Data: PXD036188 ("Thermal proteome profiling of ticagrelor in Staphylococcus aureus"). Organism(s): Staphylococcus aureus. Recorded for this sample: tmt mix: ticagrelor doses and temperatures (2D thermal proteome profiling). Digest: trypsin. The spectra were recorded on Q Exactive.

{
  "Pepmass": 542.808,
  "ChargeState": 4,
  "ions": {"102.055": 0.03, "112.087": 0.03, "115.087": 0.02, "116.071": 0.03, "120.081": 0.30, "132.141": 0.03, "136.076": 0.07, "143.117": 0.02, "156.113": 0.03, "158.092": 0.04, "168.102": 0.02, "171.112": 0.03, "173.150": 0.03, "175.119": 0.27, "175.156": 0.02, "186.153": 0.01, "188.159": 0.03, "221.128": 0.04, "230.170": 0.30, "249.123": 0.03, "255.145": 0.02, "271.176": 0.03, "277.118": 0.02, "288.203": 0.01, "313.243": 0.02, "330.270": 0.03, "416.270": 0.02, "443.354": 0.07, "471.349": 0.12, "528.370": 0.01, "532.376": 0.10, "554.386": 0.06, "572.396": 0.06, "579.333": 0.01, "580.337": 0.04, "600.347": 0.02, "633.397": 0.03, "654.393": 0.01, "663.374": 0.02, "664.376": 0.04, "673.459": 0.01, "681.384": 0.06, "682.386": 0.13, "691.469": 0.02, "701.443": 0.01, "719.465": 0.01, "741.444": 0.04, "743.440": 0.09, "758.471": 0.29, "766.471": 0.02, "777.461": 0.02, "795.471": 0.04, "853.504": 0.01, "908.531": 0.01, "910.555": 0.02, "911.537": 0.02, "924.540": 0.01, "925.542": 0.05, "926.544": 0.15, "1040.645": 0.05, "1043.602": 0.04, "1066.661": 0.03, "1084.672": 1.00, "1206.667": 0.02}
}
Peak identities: imm. E 102.06; imm. R-NH3 112.09; imm. F 120.08; imm. Y 136.08; y1-NH3 158.09; y1 175.12; tag ion 230.17; a1 330.27; a2 443.35; b2 471.35; y2 532.38; b3-H2O 554.39; b3 572.40; a4 691.47; b4 719.47; y4-NH3 741.44; y4 758.47; y7 1043.60; y8 1206.67
ID: K[TMT6plex]LTFENYGLDPEK[TMT6plex]R [0.50]; else [TMT6plex]-KLTFENYGLDPEK[TMT6plex]R [0.45]
Localization is not certain.
Protein match: Transketolase (tkt, P66962); Species: Staphylococcus aureus; Precursor neutral mass: 2167.203 Da